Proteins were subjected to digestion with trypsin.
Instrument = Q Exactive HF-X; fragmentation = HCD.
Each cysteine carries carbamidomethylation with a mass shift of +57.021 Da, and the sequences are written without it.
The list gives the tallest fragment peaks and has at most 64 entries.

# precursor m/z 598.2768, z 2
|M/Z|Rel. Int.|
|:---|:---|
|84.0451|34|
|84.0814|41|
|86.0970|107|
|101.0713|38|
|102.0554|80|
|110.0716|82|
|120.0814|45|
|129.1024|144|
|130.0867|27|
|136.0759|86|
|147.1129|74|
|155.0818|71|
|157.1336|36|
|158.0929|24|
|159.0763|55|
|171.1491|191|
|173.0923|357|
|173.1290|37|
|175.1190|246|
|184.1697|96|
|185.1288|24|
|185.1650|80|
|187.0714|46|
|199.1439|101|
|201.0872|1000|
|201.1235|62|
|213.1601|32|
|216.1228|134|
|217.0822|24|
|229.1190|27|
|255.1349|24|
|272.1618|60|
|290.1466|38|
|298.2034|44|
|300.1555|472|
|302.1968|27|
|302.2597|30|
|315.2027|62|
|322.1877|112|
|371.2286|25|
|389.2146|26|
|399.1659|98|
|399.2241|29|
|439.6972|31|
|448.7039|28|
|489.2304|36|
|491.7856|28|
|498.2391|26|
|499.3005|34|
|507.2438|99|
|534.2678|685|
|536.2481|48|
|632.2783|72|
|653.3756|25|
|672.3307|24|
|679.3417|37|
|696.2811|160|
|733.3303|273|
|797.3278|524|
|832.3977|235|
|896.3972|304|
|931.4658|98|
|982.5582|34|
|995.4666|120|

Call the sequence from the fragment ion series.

From precursor m/z 598.2768 and charge 2+, the neutral mass comes to 1194.539 Da.

y series, read from the C-terminus, beginning at water plus a proton (19.018):
y1 175.1190: +156.1012 = R
y2 290.1466: +115.0276 = D
y3 389.2146: +99.0680 = V
y4 536.2481: +147.0335 = M(+15.99)
y5 696.2811: +160.0330 = C(+57.02)
y6 797.3278: +101.0467 = T
y7 896.3972: +99.0694 = V
y8 995.4666: +99.0694 = V
Step from the final y ion to the whole peptide (MH+): 200.08 = maybe A + E; order not shown

b ladder (N-terminus first), start = proton (1.007):
b2 201.0872: +200.0799 = maybe A + E; order not shown
b3 300.1555: +99.0683 = V
b4 399.2241: +99.0686 = V

So far the sequence reads {200.0799}VVTCM(+15.99)VDR, with masses in place of the unread parts.

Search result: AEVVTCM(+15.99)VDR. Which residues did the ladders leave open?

200.0799 = AE (calculated 200.080)
Peptide mass: 1194.537 Da (calculated).

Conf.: 99%
Peak labels: {"175.1190": "y1", "290.1466": "y2", "389.2146": "y3", "536.2481": "y4", "696.2811": "y5", "797.3278": "y6", "399.1659": "y6^2", "896.3972": "y7", "448.7039": "y7^2", "995.4666": "y8", "498.2391": "y8^2", "201.0872": "b2", "300.1555": "b3", "399.2241": "b4", "158.0929": "y1-NH3", "632.2783": "y5-CH4SO", "733.3303": "y6-CH4SO", "832.3977": "y7-CH4SO", "439.6972": "y7-H2O^2", "931.4658": "y8-CH4SO", "489.2304": "y8-H2O^2", "173.0923": "a2", "272.1618": "a3", "371.2286": "a4", "171.1491": "int. VV-CO", "173.1290": "int. VT-CO", "199.1439": "int. VV", "201.1235": "int. VT", "229.1190": "int. EV", "84.0451": "imm E-H2O", "102.0554": "imm E"}